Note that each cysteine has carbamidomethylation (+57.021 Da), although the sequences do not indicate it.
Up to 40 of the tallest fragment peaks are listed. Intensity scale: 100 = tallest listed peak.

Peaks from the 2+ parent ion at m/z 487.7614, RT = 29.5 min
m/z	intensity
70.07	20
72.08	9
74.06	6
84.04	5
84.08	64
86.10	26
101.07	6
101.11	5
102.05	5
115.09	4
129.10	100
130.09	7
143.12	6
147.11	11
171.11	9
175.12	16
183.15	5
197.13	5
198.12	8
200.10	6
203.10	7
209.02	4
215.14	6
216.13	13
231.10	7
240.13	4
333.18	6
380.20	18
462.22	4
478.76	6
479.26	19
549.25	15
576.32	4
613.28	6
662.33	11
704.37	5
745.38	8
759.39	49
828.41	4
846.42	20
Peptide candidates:
1. KSPLSEADK - almost certain
PTMs: none
Precursor mass error: +0.2 ppm
Share of listed intensity explained: 75%
Backbone bonds with an ion: 7 of 8
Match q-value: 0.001
Protein: Starvation-inducible DNA protecting protein (RAM_45510, A0A9R0P7B7)
Neutral mass: 973.508 Da
Ion assignments:
* 147.11 = y1
* 333.18 = y3
* 462.22 = y4
* 549.25 = y5
* 662.33 = y6
* 759.39 = y7
* 380.20 = y7^2
* 846.42 = y8
* 216.13 = b2
* 828.41 = b8
* 129.10 = y1-H2O
* 130.09 = y1-NH3
* 198.12 = b2-H2O
* 101.11 = a1
* 478.76 = precursor-H2O^2
* 613.28 = int PLSEAD
* 70.07 = imm P
* 84.04 = imm E-H2O
* 84.08 = imm K-NH3
* 86.10 = imm L/I
* 102.05 = imm E

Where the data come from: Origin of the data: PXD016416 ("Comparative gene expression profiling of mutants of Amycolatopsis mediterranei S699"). In terms of species, the sample is from Amycolatopsis mediterranei S699. The sample: material: cells. Digestion enzyme: trypsin. Recorded on Q Exactive.